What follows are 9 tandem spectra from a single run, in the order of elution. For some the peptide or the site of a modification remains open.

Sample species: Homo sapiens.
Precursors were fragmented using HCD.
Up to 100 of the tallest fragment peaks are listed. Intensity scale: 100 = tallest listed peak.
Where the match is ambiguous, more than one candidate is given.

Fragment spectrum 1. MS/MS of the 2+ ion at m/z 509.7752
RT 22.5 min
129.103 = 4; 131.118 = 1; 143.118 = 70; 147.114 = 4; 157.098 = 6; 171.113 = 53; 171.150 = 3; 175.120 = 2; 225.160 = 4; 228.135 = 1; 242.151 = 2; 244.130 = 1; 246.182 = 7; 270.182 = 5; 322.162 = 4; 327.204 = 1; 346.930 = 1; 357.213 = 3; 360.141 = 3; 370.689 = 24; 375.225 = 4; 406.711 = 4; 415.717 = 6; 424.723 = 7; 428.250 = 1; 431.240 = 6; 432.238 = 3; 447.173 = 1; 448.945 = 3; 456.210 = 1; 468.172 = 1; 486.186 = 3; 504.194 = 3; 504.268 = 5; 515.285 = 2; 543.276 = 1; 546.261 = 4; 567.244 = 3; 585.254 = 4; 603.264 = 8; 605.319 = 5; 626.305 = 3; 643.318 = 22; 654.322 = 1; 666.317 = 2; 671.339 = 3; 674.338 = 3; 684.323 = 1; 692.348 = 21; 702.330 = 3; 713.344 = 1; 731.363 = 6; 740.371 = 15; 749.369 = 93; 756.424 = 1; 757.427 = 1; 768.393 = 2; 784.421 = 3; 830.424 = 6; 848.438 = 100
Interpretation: AVVGSTEEVK
Estimated probability: 0.99
Next best: none close
Modified residues: none | Residues whose order the peaks leave open: A1-V2
Assignments: 147.114 (y1); 246.182 (y2); 375.225 (y3); 504.268 (y4); 605.319 (y5); 692.348 (y6); 749.369 (y7); 848.438 (y8); 424.723 (y8²⁺); 171.113 (b2); 270.182 (b3); 327.204 (b4); 515.285 (b6); 129.103 (y1-H2O); 357.213 (y3-H2O); 674.338 (y6-H2O); 731.363 (y7-H2O); 830.424 (y8-H2O); 415.717 (y8-H2O²⁺); 143.118 (a2); 157.098 (int VG); 244.130 (int VGS); 360.141 (int TEE); 447.173 (int STEE)

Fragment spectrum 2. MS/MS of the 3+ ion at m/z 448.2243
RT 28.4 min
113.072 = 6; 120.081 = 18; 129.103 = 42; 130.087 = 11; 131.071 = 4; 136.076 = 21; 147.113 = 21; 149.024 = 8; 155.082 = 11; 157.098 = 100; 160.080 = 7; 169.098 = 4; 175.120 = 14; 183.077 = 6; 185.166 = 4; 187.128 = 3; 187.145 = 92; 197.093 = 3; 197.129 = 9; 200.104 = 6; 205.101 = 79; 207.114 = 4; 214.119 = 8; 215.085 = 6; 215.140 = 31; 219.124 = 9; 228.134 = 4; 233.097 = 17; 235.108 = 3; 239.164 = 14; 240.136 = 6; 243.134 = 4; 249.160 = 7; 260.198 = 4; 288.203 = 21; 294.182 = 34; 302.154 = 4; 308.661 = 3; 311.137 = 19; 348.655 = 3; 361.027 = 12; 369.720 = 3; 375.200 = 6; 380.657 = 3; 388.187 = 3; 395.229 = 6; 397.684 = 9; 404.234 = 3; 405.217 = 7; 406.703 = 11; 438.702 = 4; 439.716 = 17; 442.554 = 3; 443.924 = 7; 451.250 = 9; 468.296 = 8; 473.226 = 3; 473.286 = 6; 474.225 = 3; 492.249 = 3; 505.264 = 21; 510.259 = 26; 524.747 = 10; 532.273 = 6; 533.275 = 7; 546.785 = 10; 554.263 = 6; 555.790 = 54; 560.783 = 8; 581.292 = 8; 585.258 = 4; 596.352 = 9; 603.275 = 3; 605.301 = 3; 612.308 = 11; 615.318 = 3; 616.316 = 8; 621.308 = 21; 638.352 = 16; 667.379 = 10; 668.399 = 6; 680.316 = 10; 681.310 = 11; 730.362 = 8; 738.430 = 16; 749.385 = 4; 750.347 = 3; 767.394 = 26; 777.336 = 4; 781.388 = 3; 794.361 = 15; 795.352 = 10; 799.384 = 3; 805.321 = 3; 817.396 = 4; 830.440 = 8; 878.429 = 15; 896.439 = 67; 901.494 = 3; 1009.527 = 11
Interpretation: TMTLEEKSEFK
Estimated probability: 0.99
Next best: none close
Modified residues: none | Protein match: Neuronal-specific septin-3 (SEPTIN3, Q9UH03) | Residues whose order the peaks leave open: S8-E9
Assignments: 147.113 (y1); 294.182 (y2); 510.259 (y4); 638.352 (y5); 767.394 (y6); 896.439 (y7); 1009.527 (y8); 505.264 (y8²⁺); 555.790 (y9²⁺); 621.308 (y10²⁺); 233.097 (b2); 129.103 (y1-H2O); 130.087 (y1-NH3); 405.217 (y3-H2O); 492.249 (y4-H2O); 749.385 (y6-H2O); 375.200 (y6-H2O²⁺); 878.429 (y7-H2O); 439.716 (y7-H2O²⁺); 546.785 (y9-H2O²⁺); 612.308 (y10-H2O²⁺); 215.085 (b2-H2O); 205.101 (a2); 442.554 (prec-NH3³⁺); 473.226 (int TLEE); 474.225 (int EEKS); 120.081 (immonium F)

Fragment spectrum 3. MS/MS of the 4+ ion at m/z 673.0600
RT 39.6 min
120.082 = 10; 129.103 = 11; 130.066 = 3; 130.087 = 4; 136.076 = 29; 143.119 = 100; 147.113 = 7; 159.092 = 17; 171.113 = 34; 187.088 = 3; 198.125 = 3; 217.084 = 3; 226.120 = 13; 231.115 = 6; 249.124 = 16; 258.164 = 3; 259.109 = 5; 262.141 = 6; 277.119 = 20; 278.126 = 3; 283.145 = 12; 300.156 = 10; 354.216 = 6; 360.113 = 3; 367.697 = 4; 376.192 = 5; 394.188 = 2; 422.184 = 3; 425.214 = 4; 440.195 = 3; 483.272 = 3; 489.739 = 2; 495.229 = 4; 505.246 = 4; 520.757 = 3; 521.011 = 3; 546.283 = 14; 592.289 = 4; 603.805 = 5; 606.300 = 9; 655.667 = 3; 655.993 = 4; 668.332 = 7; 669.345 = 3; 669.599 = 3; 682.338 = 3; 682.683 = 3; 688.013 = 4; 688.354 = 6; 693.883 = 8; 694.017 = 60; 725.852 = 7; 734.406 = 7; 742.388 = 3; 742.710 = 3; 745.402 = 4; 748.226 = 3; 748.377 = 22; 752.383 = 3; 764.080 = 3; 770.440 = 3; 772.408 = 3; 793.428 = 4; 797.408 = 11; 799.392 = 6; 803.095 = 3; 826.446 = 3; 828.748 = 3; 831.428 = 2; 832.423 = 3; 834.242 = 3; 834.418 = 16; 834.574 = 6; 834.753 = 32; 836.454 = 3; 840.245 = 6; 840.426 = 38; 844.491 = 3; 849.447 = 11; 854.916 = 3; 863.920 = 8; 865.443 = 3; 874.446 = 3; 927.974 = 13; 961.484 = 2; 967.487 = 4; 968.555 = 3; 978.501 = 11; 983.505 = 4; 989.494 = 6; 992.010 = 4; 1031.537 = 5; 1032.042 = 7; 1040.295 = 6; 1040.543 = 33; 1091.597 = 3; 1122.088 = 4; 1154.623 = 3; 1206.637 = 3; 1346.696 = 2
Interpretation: GIEFYPQKEFDEDLEDKTENDK
Estimated probability: 0.60
Next best: other, probability 0.40
Assignments: 147.113 (y1); 262.141 (y2); 171.113 (b2); 300.156 (b3); 129.103 (y1-H2O); 130.087 (y1-NH3); 143.119 (a2); 354.216 (int PQK); 120.082 (immonium F); 136.076 (immonium Y)

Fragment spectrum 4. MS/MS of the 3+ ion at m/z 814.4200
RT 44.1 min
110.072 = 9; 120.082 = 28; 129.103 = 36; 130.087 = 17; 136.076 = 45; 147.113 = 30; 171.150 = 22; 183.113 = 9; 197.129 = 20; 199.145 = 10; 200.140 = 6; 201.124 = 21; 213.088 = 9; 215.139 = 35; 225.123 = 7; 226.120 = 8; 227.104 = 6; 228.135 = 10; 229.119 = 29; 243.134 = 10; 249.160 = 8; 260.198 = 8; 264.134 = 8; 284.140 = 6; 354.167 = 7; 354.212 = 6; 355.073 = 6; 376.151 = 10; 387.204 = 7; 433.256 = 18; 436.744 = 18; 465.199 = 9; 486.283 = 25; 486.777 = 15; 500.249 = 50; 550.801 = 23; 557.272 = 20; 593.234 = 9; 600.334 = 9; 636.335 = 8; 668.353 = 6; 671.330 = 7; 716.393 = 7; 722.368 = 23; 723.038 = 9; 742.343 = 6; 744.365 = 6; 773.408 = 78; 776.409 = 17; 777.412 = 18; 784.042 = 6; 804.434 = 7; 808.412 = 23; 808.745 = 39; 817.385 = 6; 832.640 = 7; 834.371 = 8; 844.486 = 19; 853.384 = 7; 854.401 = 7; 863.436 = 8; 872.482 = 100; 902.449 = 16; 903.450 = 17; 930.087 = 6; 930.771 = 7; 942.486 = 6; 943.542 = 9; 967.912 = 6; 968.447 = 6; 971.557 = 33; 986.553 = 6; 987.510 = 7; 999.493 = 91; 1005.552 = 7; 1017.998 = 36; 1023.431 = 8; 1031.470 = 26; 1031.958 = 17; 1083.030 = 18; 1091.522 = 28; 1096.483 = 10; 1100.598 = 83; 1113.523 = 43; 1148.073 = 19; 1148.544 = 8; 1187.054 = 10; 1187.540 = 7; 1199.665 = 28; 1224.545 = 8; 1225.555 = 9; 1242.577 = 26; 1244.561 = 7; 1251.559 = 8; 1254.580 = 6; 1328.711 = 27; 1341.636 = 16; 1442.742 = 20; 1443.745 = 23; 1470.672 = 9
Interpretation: RLYPWGVVEVENPEHNDFLK
Estimated probability: 0.90
Next best: none close
Modified residues: none | Protein match: Septin-2 (SEPTIN2, Q15019) | Residues whose order the peaks leave open: R1-Y3, P4-W5, E14-H15, N16-D17
Assignments: 147.113 (y1); 260.198 (y2); 636.335 (y5); 902.449 (y7); 999.493 (y8); 500.249 (y8²⁺); 1113.523 (y9); 557.272 (y9²⁺); 1242.577 (y10); 1341.636 (y11); 671.330 (y11²⁺); 1470.672 (y12); 863.436 (y15²⁺); 433.256 (b3); 716.393 (b5); 773.408 (b6); 387.204 (b6²⁺); 872.482 (b7); 436.744 (b7²⁺); 971.557 (b8); 486.283 (b8²⁺); 1100.598 (b9); 550.801 (b9²⁺); 1199.665 (b10); 600.334 (b10²⁺); 1328.711 (b11); 1442.742 (b12); 903.450 (b15²⁺); 1017.998 (b17²⁺); 1091.522 (b18²⁺); 1148.073 (b19²⁺); 129.103 (y1-H2O); 130.087 (y1-NH3); 1224.545 (y10-H2O); 1225.555 (y10-NH3); 844.486 (a7); 808.412 (prec-H2O³⁺); 808.745 (prec-NH3³⁺); 171.150 (int VV-CO); 199.145 (int VV); 201.124 (int VE-CO); 227.104 (int PE); 229.119 (int VE); 284.140 (int PW); 593.234 (int PEHND); 110.072 (immonium H); 120.082 (immonium F); 136.076 (immonium Y); 1443.745 (b12 isotope)

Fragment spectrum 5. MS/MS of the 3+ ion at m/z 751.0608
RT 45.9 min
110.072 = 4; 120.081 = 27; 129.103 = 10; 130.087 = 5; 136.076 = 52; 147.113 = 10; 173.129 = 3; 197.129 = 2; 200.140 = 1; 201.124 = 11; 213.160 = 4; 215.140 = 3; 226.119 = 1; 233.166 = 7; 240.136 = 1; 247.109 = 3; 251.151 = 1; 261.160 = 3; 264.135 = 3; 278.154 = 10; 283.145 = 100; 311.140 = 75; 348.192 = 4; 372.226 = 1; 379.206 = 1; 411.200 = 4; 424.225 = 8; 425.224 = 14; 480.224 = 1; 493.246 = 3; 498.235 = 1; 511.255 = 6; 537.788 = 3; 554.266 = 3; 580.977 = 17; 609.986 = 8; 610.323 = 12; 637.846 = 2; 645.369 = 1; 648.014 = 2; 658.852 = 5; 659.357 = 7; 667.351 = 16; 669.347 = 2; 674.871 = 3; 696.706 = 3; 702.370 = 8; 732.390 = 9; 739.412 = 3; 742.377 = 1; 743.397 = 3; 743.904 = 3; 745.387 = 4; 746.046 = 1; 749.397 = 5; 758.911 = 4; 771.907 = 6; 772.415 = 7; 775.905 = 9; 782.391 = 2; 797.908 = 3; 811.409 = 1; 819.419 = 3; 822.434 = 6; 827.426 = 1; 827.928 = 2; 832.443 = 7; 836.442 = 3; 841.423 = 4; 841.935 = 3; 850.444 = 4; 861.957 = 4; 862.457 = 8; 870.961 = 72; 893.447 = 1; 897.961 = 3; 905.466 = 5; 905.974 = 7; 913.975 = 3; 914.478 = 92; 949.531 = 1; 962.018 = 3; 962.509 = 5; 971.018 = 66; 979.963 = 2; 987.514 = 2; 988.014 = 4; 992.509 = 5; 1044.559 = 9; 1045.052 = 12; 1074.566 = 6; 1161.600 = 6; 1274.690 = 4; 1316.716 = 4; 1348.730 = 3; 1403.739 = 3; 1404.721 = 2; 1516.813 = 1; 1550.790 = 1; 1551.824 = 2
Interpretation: YFISPTGHSLRPLDLEFMK
Estimated probability: 0.99
Next best: none close
Modified residues: none | Protein match: Neuronal-specific septin-3 (SEPTIN3, Q9UH03) | Residues whose order the peaks leave open: S9-R11, P12-D14
Assignments: 147.113 (y1); 278.154 (y2); 425.224 (y3); 554.266 (y4); 667.351 (y5); 992.509 (y8); 1348.730 (y11); 674.871 (y11²⁺); 743.397 (y12²⁺); 771.907 (y13²⁺); 822.434 (y14²⁺); 870.961 (y15²⁺); 914.478 (y16²⁺); 609.986 (y16³⁺); 971.018 (y17²⁺); 1044.559 (y18²⁺); 696.706 (y18³⁺); 311.140 (b2); 424.225 (b3); 511.255 (b4); 913.975 (b16²⁺); 987.514 (b17²⁺); 129.103 (y1-H2O); 130.087 (y1-NH3); 861.957 (y15-H2O²⁺); 962.018 (y17-H2O²⁺); 962.509 (y17-NH3²⁺); 493.246 (b4-H2O); 905.466 (b16-NH3²⁺); 283.145 (a2); 745.387 (prec-NH3³⁺); 173.129 (int IS-CO); 201.124 (int IS); 233.166 (int FI-CO); 261.160 (int FI); 348.192 (int FIS); 480.224 (int PTGHS); 110.072 (immonium H); 120.081 (immonium F); 136.076 (immonium Y); 610.323 (y16³⁺ isotope); 743.904 (y12²⁺ isotope); 772.415 (y13²⁺ isotope); 905.974 (b16-NH3²⁺ isotope); 988.014 (b17²⁺ isotope); 1045.052 (y18²⁺ isotope)

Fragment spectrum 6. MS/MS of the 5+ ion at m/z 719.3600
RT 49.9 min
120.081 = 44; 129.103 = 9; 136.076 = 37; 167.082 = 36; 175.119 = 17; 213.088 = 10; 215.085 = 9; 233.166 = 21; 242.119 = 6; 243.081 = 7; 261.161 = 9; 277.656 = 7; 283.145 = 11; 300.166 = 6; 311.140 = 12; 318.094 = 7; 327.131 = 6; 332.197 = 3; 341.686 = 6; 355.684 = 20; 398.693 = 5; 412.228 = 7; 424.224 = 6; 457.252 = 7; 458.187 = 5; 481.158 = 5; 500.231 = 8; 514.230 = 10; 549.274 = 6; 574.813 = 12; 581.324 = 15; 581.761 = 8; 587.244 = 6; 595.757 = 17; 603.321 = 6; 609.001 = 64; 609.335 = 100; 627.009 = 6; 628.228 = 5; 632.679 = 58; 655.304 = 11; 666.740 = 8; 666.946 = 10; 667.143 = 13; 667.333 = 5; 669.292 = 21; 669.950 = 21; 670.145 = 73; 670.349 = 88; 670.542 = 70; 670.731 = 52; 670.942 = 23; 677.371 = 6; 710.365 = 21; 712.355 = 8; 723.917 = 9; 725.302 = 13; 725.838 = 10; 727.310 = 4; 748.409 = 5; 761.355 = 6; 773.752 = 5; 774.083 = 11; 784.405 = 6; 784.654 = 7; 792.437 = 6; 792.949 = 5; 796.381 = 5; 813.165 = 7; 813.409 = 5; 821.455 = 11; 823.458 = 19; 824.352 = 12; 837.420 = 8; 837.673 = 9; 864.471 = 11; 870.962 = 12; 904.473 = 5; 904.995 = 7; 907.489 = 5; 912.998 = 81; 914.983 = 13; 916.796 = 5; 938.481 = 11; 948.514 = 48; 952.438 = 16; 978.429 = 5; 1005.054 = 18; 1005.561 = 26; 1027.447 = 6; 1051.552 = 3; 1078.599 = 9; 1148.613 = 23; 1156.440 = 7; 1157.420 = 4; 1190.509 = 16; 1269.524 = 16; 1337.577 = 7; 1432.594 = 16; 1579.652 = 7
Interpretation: MPDNRVQC[Carbamidomethyl]C[Carbamidomethyl]LYFIAPSGHGLKPLDIEFMKR
Estimated probability: 0.99
Next best: none close
Modified residues: carbamidomethylation on C8 and carbamidomethylation on C9 | Protein match: Septin-7 (SEPTIN7, Q16181) | Residues whose order the peaks leave open: M1-L10, S16-G17, G19-K21, F27-K29
Assignments: 175.119 (y1); 581.324 (y4); 710.365 (y5); 355.684 (y5²⁺); 823.458 (y6); 412.228 (y6²⁺); 938.481 (y7); 1051.552 (y8); 1148.613 (y9); 574.813 (y9²⁺); 723.917 (y12²⁺); 792.437 (y13²⁺); 864.471 (y15²⁺); 912.998 (y16²⁺); 609.001 (y16³⁺); 948.514 (y17²⁺); 632.679 (y17³⁺); 1005.054 (y18²⁺); 1078.599 (y19²⁺); 773.752 (y20³⁺); 904.473 (y16-NH3²⁺); 327.131 (int PDN); 332.197 (int FIA); 424.224 (int LYF); 120.081 (immonium F); 136.076 (immonium Y); 609.335 (y16³⁺ isotope); 774.083 (y20³⁺ isotope); 1005.561 (y18²⁺ isotope)

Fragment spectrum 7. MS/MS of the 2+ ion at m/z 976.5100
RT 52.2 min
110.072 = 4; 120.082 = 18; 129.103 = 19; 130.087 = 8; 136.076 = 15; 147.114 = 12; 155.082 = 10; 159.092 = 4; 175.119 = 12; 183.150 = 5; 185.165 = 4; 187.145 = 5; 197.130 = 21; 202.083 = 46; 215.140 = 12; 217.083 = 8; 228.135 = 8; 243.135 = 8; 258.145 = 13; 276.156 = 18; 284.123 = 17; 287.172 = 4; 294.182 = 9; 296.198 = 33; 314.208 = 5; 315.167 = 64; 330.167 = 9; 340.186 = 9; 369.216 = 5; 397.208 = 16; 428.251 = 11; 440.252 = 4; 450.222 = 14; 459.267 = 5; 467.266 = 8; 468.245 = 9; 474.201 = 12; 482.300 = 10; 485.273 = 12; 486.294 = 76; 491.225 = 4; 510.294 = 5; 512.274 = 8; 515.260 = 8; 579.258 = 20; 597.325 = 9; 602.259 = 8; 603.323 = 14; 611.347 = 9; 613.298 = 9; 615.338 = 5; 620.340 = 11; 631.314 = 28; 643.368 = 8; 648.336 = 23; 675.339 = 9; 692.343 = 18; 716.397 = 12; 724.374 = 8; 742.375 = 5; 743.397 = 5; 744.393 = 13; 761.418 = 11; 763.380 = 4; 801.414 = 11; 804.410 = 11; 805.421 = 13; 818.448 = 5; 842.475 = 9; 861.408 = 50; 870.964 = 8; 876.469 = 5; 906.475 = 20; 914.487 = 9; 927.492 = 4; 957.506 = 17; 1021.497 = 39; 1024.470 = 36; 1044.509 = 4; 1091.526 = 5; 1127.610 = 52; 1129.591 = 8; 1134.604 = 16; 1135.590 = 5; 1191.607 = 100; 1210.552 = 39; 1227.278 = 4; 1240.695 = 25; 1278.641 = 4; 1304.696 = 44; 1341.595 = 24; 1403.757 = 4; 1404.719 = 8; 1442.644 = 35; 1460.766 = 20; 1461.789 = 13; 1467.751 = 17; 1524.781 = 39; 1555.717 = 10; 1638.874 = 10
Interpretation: SNLLGYIGIDTIIEQM[Oxidation]R
Estimated probability: 0.99
Next best: none close
Modified residues: oxidation on M16 | Protein match: Neuronal-specific septin-3 (SEPTIN3, Q9UH03) | Residues whose order the peaks leave open: S1-N2, E14-M16
Assignments: 175.119 (y1); 579.258 (y4); 692.343 (y5); 805.421 (y6); 906.475 (y7); 1021.497 (y8); 1191.607 (y10); 1304.696 (y11); 1467.751 (y12); 1524.781 (y13); 202.083 (b2); 315.167 (b3); 428.251 (b4); 485.273 (b5); 648.336 (b6); 761.418 (b7); 818.448 (b8); 515.260 (y4-CH4SO); 842.475 (y7-CH4SO); 957.506 (y8-CH4SO); 1127.610 (y10-CH4SO); 1240.695 (y11-CH4SO); 1403.757 (y12-CH4SO); 467.266 (b5-H2O); 468.245 (b5-NH3); 631.314 (b6-NH3); 744.393 (b7-NH3); 801.414 (b8-NH3); 1129.591 (b11-H2O); 287.172 (a3); 620.340 (a6); 330.167 (int IDT); 136.076 (immonium Y)

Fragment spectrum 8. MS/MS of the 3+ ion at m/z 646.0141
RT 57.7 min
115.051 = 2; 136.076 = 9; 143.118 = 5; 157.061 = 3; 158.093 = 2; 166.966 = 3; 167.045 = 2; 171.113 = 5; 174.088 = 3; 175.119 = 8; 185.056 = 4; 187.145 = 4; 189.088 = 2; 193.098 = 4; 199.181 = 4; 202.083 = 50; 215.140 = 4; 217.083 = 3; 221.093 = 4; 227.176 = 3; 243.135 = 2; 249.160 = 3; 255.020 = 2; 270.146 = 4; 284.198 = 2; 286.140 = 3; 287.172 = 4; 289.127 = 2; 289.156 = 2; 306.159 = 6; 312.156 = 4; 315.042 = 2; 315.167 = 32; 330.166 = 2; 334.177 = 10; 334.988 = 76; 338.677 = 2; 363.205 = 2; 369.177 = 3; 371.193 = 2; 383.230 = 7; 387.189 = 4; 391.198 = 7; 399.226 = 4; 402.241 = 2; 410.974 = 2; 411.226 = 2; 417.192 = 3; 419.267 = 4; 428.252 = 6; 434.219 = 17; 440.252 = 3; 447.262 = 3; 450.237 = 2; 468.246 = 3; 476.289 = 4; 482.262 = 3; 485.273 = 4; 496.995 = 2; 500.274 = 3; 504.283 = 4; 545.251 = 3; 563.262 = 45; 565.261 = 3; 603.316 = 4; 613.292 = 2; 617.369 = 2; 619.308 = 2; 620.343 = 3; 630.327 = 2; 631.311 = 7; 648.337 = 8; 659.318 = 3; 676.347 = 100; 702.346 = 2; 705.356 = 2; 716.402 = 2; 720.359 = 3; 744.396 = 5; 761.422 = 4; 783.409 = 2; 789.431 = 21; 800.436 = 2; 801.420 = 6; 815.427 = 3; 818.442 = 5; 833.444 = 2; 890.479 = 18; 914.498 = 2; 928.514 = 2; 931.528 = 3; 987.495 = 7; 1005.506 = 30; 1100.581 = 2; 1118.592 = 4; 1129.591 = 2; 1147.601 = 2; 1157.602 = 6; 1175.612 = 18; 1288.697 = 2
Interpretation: SNLLGYIGIDTIIEQMR
Estimated probability: 0.99
Next best: none close
Modified residues: none | Protein match: Neuronal-specific septin-3 (SEPTIN3, Q9UH03) | Residues whose order the peaks leave open: S1-N2
Assignments: 175.119 (y1); 306.159 (y2); 434.219 (y3); 563.262 (y4); 676.347 (y5); 338.677 (y5²⁺); 789.431 (y6); 890.479 (y7); 1005.506 (y8); 1118.592 (y9); 1175.612 (y10); 1288.697 (y11); 202.083 (b2); 315.167 (b3); 428.252 (b4); 485.273 (b5); 648.337 (b6); 761.422 (b7); 818.442 (b8); 931.528 (b9); 1147.601 (b11); 158.093 (y1-NH3); 417.192 (y3-NH3); 545.251 (y4-H2O); 659.318 (y5-NH3); 330.166 (y5-NH3²⁺); 987.495 (y8-H2O); 1100.581 (y9-H2O); 1157.602 (y10-H2O); 185.056 (b2-NH3); 411.226 (b4-NH3); 468.246 (b5-NH3); 630.327 (b6-H2O); 631.311 (b6-NH3); 744.396 (b7-NH3); 800.436 (b8-H2O); 801.420 (b8-NH3); 914.498 (b9-NH3); 1129.591 (b11-H2O); 174.088 (a2); 287.172 (a3); 620.343 (a6); 143.118 (int LG-CO); 171.113 (int LG); 187.145 (int TI-CO); 189.088 (int DT-CO); 193.098 (int GY-CO); 199.181 (int LL-CO); 215.140 (int TI); 217.083 (int DT); 221.093 (int GY); 227.176 (int LL); 243.135 (int IE); 284.198 (int LLG); 286.140 (int GID); 334.177 (int LGY); 371.193 (int IEQ); 387.189 (int GIDT); 391.198 (int GYIG); 399.226 (int IGID); 447.262 (int LLGY); 136.076 (immonium Y)

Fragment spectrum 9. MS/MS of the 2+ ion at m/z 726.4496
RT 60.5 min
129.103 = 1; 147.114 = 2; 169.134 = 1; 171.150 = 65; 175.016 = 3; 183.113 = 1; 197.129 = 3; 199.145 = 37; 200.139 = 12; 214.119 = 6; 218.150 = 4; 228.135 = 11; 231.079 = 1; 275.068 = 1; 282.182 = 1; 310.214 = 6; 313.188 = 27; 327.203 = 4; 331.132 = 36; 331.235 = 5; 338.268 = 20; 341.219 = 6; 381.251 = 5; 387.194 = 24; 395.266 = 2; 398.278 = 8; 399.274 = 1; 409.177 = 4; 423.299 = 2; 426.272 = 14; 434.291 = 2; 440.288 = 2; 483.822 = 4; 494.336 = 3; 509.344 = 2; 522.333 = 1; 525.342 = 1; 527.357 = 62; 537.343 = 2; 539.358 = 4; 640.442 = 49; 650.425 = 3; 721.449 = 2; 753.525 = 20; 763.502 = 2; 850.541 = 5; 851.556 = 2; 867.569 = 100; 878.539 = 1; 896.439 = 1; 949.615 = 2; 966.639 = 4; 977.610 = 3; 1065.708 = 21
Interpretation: [Acetyl]-LDSKVNIIPVIAK
Estimated probability: 0.95
Next best: none close
Modified residues: acetylation on the N-terminus | Protein match: Septin-10 (SEPTIN10, Q9P0V9) | Residues whose order the peaks leave open: L1-K4, P9-V10
Assignments: 147.114 (y1); 218.150 (y2); 331.235 (y3); 527.357 (y5); 640.442 (y6); 753.525 (y7); 867.569 (y8); 434.291 (y8²⁺); 966.639 (y9); 483.822 (y9²⁺); 129.103 (y1-H2O); 200.139 (y2-H2O); 850.541 (y8-NH3); 949.615 (y9-NH3); 539.358 (y10-NH3²⁺); 169.134 (int PV-CO); 197.129 (int PV); 214.119 (int VN); 228.135 (int NI); 310.214 (int IPV); 327.203 (int VNI); 341.219 (int NII); 381.251 (int PVIA); 423.299 (int IIPV); 440.288 (int VNII)